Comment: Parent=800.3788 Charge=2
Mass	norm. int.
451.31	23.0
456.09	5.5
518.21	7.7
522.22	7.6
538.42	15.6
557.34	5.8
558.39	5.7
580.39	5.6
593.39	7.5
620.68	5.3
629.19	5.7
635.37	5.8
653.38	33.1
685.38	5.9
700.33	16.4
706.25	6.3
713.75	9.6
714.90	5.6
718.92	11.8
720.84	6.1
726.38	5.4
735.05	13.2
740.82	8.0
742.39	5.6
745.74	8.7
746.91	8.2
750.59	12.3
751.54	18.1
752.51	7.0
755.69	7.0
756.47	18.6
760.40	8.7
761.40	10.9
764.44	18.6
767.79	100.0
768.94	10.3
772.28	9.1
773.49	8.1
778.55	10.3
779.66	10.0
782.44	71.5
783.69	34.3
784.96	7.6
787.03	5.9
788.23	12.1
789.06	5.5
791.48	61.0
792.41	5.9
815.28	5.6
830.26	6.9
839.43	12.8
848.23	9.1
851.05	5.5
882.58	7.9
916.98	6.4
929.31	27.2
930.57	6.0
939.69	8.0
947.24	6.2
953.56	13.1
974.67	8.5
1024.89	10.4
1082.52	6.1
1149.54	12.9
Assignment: (ac)-MENTENSVDSK(tmtpro)
Assignment confidence: 99%
Chemical formula: C58[13C]7H107N15[15N]2O27S
Monoisotopic mass: 1598.7419 Da
Explained intensity: 30%
Precursor neutral mass: 1598.743 Da
Peak labels: y1 at 451.31, b4 at 518.21, y2 at 538.42, b5-H2O at 629.19, y3-H2O at 635.37, y3 at 653.38, y4 at 752.51, b6 at 761.40, precursor-H2O²⁺ at 791.48, b7-H2O at 830.26, y5 at 839.43, b7 at 848.23, b8-H2O at 929.31, y6 at 953.56, y7 at 1082.52, b10 at 1149.54

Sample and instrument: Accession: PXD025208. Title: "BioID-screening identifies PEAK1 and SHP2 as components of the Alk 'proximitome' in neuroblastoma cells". The material is from Homo sapiens. Sample details: strain: neuroblastoma cell line expressing inducible ALK-BirA*; material: cells; extract: streptavidin pull-down of biotinylated proteins. Proteolysis was carried out with trypsin. Acquisition details: instrument Orbitrap Fusion Lumos, fragmentation CID. Low-resolution MS/MS; allow 0.5 m/z on fragment masses.